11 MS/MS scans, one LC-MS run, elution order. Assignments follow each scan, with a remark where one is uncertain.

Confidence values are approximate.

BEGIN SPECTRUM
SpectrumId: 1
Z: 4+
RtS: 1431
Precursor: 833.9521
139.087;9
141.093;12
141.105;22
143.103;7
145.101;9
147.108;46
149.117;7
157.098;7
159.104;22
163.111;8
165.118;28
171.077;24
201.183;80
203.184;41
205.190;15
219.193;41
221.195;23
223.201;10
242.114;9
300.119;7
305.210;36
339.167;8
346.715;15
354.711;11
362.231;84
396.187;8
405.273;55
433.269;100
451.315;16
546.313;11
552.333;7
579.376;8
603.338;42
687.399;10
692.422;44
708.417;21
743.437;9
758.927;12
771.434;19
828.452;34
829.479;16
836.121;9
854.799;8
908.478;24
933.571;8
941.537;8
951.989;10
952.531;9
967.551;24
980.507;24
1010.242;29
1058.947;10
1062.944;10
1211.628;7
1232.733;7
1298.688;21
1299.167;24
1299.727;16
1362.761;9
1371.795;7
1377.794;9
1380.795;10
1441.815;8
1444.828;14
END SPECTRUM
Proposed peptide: [iTRAQ8plex]-GAP[Oxidation]GPAGP[Oxidation]K[iTRAQ8plex]GSP[Oxidation]GEAGRP[Oxidation]GEAGLP[Oxidation]GAK[iTRAQ8plex]
Match probability: 0.75
Other candidates: -
Assigned peaks: 451.315: y1, 579.376: y3, 692.422: y4, 346.715: y4++, 933.571: y7, 758.927: y13++, 908.478: y16++, 951.989: y17++, 980.507: y18++, 854.799: y21+++, 362.231: b1, 433.269: b2, 546.313: b3, 603.338: b4, 771.434: b6, 828.452: b7, 687.399: b9++, 405.273: a2, 743.437: a6, 171.077: int(P[Oxidation]G), 242.114: int(AP[Oxidation]G), 300.119: int(P[Oxidation]GE), 339.167: int(AP[Oxidation]GP), 396.187: int(P[Oxidation]GPAG), 305.210: intact tag

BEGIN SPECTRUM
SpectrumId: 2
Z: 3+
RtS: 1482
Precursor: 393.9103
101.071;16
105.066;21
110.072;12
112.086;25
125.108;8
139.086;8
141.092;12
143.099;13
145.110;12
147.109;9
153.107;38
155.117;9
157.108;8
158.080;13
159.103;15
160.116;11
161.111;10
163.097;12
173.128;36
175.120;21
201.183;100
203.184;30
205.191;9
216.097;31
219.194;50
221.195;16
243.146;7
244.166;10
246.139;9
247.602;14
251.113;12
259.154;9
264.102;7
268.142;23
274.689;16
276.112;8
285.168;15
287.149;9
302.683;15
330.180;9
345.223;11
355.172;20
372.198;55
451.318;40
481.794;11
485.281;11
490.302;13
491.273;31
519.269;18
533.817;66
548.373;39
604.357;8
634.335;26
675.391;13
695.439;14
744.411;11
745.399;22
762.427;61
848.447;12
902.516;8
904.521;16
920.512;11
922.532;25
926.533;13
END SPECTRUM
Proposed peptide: LSQRFPK[iTRAQ8plex]
Match probability: 0.98
Other candidates: -
Formula: C47[13C]7H90N15[15N]O13; Precursor error: +1.0 ppm; Cleavages seen: 5 of 6; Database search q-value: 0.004; Source protein: Albumin (ALB, P02768); Location: 243-249
Assigned peaks: 451.318: y1, 548.373: y2, 274.689: y2++, 695.439: y3, 490.302: y5++, 533.817: y6++, 485.281: b4, 243.146: b4++, 481.794: y5-NH3++, 173.128: a2, 372.198: int(SQR), 519.269: int(SQRF), 101.071: immonium Q, 112.086: immonium R-NH3

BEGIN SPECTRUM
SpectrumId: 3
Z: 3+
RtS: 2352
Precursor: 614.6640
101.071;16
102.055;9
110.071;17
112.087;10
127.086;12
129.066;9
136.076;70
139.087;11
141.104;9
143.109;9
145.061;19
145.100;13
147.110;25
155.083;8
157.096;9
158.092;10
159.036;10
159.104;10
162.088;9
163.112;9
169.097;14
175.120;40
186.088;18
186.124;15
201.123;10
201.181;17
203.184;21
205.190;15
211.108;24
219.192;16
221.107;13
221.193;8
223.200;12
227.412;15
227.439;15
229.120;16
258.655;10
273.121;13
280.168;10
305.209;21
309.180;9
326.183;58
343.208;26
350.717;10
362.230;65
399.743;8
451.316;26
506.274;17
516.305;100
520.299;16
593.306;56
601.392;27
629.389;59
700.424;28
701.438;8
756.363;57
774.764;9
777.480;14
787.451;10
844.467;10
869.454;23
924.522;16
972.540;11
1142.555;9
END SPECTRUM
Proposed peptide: [iTRAQ8plex]-GPGLASGQLYSYPAR selected as M+1
Match probability: 0.99
Other candidates: -
Formula: C76[13C]7H129N22[15N]O24; Cleavages seen: 12 of 14; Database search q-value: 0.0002; Source protein: Double PHD fingers 2 (DPF2, A0A8C2RTI5); Location: 63-77
Assigned peaks: 175.120: y1, 343.208: y3, 506.274: y4, 593.306: y5, 756.363: y6, 869.454: y7, 362.230: b1, 516.305: b3, 629.389: b4, 700.424: b5, 787.451: b6, 844.467: b7, 972.540: b8, 158.092: y1-NH3, 326.183: y3-NH3, 601.392: a4, 145.061: int(SG), 169.097: int(PA), 186.088: int(GQ), 101.071: immonium Q, 112.087: immonium R-NH3, 136.076: immonium Y, 305.209: intact tag

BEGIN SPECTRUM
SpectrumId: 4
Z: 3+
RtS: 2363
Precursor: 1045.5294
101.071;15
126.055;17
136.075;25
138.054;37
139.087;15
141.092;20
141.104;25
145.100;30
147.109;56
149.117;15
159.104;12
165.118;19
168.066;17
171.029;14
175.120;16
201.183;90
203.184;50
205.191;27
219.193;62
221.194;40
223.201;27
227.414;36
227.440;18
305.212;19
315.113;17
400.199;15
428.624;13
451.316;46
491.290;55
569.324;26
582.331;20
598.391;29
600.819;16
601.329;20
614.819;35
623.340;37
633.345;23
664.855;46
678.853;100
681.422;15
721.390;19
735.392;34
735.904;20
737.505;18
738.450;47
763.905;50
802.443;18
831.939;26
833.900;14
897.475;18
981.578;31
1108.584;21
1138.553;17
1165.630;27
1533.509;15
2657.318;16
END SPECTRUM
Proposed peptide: [iTRAQ8plex]-K[iTRAQ8plex]EDSC[Carbamidomethyl]QLGYSQGPC[Carbamidomethyl]LGM[Oxidation]FK[iTRAQ8plex] selected as M+1
Match probability: 0.90
Other candidates: [iTRAQ8plex]-K[iTRAQ8plex]EDSC[Carbamidomethyl]QLGYSQ[Deamidated]GPC[Carbamidomethyl]LGM[Oxidation]FK[iTRAQ8plex] (confidence 0.05)
Either deamidation, or the instrument picked a heavier isotope.
Formula: C114[13C]21H217N34[15N]3O41S3; Cleavages seen: 9 of 18; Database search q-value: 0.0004
Assigned peaks, taking the likeliest candidate: 451.316: y1, 598.391: y2, 802.443: y4, 737.505: b1, 981.578: b3, 491.290: b3++, 614.819: b5++, 678.853: b6++, 735.392: b7++, 763.905: b8++, 681.422: y3-CH4SO, 1165.630: y8-CH4SO, 101.071: immonium Q, 136.075: immonium Y, 305.212: intact tag

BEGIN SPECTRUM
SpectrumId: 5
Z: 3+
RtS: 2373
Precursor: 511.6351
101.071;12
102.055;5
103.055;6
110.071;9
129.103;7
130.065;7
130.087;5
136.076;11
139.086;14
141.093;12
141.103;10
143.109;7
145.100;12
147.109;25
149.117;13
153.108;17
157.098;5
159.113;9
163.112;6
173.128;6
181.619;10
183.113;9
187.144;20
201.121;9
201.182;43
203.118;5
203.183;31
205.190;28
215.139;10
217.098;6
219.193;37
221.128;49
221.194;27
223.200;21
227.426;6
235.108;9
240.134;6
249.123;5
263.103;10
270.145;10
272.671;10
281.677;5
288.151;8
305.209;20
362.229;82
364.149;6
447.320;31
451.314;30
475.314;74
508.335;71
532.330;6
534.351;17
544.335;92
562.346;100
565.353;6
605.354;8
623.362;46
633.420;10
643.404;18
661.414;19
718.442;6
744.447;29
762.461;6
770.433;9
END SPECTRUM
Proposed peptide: [iTRAQ8plex]-GLSVTFDGK[iTRAQ8plex] selected as M+1
Match probability: 0.99
Other candidates: -
Formula: C55[13C]14H114N16[15N]2O20; Cleavages seen: 8 of 8; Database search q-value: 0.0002
Assigned peaks: 451.314: y1, 508.335: y2, 623.362: y3, 770.433: y4, 362.229: b1, 475.314: b2, 562.346: b3, 661.414: b4, 762.461: b5, 605.354: y3-H2O, 544.335: b3-H2O, 643.404: b4-H2O, 744.447: b5-H2O, 447.320: a2, 534.351: a3, 633.420: a4, 173.128: int(LS-CO), 183.113: int(LS-H2O), 201.121: int(LS), 221.128: int(TF-CO), 235.108: int(FD-CO), 249.123: int(TF), 263.103: int(FD), 270.145: int(SVT-H2O), 288.151: int(SVT), 364.149: int(TFD), 305.209: intact tag

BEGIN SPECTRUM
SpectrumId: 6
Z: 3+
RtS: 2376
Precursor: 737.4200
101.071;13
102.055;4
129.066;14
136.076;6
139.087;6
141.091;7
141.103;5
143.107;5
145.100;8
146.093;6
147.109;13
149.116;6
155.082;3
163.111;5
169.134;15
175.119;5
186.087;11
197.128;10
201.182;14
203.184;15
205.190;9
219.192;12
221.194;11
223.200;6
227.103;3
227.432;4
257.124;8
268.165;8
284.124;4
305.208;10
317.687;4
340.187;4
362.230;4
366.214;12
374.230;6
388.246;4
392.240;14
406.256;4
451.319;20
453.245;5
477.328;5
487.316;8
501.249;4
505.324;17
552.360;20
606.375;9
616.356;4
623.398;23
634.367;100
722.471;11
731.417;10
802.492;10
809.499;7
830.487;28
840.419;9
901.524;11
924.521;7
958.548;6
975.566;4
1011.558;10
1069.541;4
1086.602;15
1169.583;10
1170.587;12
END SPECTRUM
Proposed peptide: [iTRAQ8plex]-SLEPVAGQLSN[Deamidated]SVATK[iTRAQ8plex]
Match probability: 0.90
Other candidates: -
Formula: C82[13C]14H164N24[15N]2O32; Precursor error: -1.5 ppm; Cleavages seen: 15 of 15; Source protein: Enhancer of mRNA-decapping protein 4 (EDC4, A0A452EYW2); Location: 1052-1067
Assigned peaks: 451.319: y1, 552.360: y2, 623.398: y3, 722.471: y4, 809.499: y5, 924.521: y6, 1011.558: y7, 392.240: b1, 505.324: b2, 634.367: b3, 731.417: b4, 830.487: b5, 901.524: b6, 958.548: b7, 1086.602: b8, 487.316: b2-H2O, 616.356: b3-H2O, 477.328: a2, 606.375: a3, 802.492: a5, 129.066: int(AG), 169.134: int(PV-CO), 186.087: int(GQ), 197.128: int(PV), 227.103: int(EP), 257.124: int(AGQ), 268.165: int(PVA), 340.187: int(LEP), 453.245: int(PVAGQ), 101.071: immonium Q, 102.055: immonium E, 305.208: intact tag

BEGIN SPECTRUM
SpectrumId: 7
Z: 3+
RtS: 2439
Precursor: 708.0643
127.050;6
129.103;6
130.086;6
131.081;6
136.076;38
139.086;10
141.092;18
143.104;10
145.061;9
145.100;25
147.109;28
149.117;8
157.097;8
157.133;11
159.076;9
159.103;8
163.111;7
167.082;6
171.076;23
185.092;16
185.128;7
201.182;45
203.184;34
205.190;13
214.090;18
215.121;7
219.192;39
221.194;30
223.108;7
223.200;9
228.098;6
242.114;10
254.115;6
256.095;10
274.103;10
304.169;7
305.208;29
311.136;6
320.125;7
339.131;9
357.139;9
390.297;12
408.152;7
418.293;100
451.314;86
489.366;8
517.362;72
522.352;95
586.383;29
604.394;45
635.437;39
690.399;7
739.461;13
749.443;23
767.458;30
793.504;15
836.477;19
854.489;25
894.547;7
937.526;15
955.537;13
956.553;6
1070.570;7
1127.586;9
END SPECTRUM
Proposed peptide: [iTRAQ8plex]-LVSYSTN[Deamidated]GTTSALAK[iTRAQ8plex]
Match probability: 0.98
Other candidates: -
Formula: C79[13C]14H156N22[15N]2O31; Precursor error: -3.2 ppm; Cleavages seen: 13 of 14; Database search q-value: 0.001; Source protein: NAD(+) hydrolase SARM1 (SARM1, A0A452DP93); Location: 377-391
Assigned peaks: 451.314: y1, 522.352: y2, 635.437: y3, 793.504: y5, 894.547: y6, 418.293: b1, 517.362: b2, 604.394: b3, 767.458: b4, 854.489: b5, 955.537: b6, 1070.570: b7, 1127.586: b8, 586.383: b3-H2O, 749.443: b4-H2O, 836.477: b5-H2O, 937.526: b6-H2O, 390.297: a1, 489.366: a2, 739.461: a4, 131.081: int(GT-CO), 157.133: int(AL-CO), 159.076: int(GT), 185.128: int(AL), 274.103: int(TN[Deamidated]G), 136.076: immonium Y, 305.208: intact tag

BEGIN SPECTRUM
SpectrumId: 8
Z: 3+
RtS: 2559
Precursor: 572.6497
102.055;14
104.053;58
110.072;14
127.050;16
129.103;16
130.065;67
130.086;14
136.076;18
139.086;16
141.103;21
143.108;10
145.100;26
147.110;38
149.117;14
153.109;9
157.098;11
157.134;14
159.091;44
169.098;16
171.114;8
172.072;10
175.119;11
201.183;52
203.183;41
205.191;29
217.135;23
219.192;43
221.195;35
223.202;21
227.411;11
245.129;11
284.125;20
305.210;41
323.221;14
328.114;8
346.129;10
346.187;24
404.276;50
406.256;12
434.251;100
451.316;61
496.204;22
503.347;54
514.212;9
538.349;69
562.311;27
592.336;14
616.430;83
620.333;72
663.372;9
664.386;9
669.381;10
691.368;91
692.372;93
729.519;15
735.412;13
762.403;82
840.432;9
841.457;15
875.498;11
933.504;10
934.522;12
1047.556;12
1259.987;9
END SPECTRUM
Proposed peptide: [iTRAQ8plex]-EWAALGNMSK[iTRAQ8plex] selected as M+1
Match probability: 0.95
Other candidates: -
Formula: C62[13C]14H123N19[15N]2O21S; Cleavages seen: 8 of 9; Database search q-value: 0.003
Assigned peaks: 451.316: y1, 538.349: y2, 669.381: y3, 434.251: b1, 620.333: b2, 691.368: b3, 762.403: b4, 875.498: b5, 406.256: a1, 592.336: a2, 663.372: a3, 102.055: immonium E, 104.053: immonium M, 159.091: immonium W, 305.210: intact tag, 692.372: b3 M+1

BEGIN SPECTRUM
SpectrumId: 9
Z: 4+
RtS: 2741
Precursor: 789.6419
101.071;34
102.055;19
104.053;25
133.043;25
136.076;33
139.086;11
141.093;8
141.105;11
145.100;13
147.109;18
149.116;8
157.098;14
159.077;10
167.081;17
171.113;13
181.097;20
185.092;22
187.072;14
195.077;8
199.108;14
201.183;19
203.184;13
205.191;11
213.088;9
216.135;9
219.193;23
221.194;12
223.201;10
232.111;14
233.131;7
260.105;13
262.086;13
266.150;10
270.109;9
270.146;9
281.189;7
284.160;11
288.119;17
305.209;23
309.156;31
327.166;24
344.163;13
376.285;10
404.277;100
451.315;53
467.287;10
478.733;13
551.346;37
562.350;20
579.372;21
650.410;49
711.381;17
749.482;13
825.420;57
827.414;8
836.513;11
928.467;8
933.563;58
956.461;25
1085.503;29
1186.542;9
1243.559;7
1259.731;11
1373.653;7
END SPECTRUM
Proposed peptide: [iTRAQ8plex]-VFC[Carbamidomethyl]NMETGETC[Carbamidomethyl]VYPTQPSVAQK[iTRAQ8plex] selected as M+1
Match probability: 0.99
Other candidates: -
Formula: C122[13C]14H216N34[15N]2O43S3; Cleavages seen: 15 of 21; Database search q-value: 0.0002
Assigned peaks: 451.315: y1, 579.372: y2, 650.410: y3, 749.482: y4, 836.513: y5, 933.563: y6, 467.287: y6++, 1259.731: y9, 404.277: b1, 551.346: b2, 711.381: b3, 825.420: b4, 956.461: b5, 1085.503: b6, 1186.542: b7, 1243.559: b8, 562.350: y2-NH3, 376.285: a1, 928.467: a5, 157.098: int(PS-CO), 159.077: int(TG), 167.081: int(PS-H2O), 171.113: int(VA), 181.097: int(PT-H2O), 185.092: int(PS), 187.072: int(GE), 199.108: int(PT), 232.111: int(C[Carbamidomethyl]V-CO), 260.105: int(C[Carbamidomethyl]V), 262.086: int(TC[Carbamidomethyl]), 266.150: int(PSV-H2O), 270.109: int(ETG-H2O), 284.160: int(PSV), 288.119: int(ETG), 309.156: int(PTQ-H2O), 327.166: int(PTQ), 101.071: immonium Q, 102.055: immonium E, 104.053: immonium M, 133.043: immonium C(cam), 136.076: immonium Y, 305.209: intact tag

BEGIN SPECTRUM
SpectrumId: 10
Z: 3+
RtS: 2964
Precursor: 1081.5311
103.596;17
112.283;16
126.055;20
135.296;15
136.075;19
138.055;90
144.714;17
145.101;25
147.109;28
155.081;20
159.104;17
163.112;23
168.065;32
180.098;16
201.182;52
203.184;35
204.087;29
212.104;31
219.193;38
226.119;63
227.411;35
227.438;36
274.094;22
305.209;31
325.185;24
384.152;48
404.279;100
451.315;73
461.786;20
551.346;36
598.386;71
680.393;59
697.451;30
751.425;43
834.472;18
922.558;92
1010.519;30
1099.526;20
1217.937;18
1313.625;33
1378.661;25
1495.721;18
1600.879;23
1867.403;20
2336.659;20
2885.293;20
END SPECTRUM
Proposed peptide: [iTRAQ8plex]-VFEAM[Oxidation]NSYDLGC[Carbamidomethyl]GPGGGDTAPQVFK[iTRAQ8plex] selected as M+1
Match probability: 0.75
Other candidates: [iTRAQ8plex]-VFEAMNSYDLGC[Carbamidomethyl]GP[Oxidation]GGGDTAPQVFK[iTRAQ8plex] selected as M+1 (confidence 0.15)
The fragments leave the site open.
Assigned peaks, taking the likeliest candidate: 451.315: y1, 598.386: y2, 697.451: y3, 922.558: y5, 461.786: y5++, 404.279: b1, 551.346: b2, 680.393: b3, 751.425: b4, 1099.526: b7, 1313.625: b9-CH4SO, 212.104: int(GPG), 325.185: int(PQV), 136.075: immonium Y, 305.209: intact tag

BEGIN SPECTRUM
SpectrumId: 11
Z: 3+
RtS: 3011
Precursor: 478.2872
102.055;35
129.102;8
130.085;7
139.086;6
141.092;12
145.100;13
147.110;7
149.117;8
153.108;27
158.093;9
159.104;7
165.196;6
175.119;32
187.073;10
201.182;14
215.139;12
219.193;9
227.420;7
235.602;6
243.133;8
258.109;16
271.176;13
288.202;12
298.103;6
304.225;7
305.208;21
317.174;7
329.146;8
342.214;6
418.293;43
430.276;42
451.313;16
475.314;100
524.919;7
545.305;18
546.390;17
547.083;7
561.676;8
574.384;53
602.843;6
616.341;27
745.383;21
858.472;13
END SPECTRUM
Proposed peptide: [iTRAQ8plex]-LGVLEADAAIR selected as M+1
Match probability: 0.99
Other candidates: -
Formula: C56[13C]7H110N17[15N]O19; Cleavages seen: 9 of 10; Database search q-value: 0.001; Source protein: Chromosome 11 open reading frame 68 (C11orf68, A0A452DSU0); Location: 183-193
Assigned peaks: 175.119: y1, 288.202: y2, 430.276: y4, 545.305: y5, 616.341: y6, 745.383: y7, 858.472: y8, 418.293: b1, 475.314: b2, 574.384: b3, 158.093: y1-NH3, 271.176: y2-NH3, 342.214: y3-NH3, 546.390: a3, 187.073: int(AD), 215.139: int(LE-CO), 243.133: int(LE), 258.109: int(ADA), 329.146: int(ADAA), 102.055: immonium E

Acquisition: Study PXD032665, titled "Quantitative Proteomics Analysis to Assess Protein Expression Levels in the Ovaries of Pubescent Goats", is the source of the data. Organism(s): Capra hircus. Conditions of this sample: strain: Anhui white goat; material: ovary; itraq mix: prepubertal and pubertal ovaries. Digested with trypsin. For these measurements the instrument was Q Exactive HF.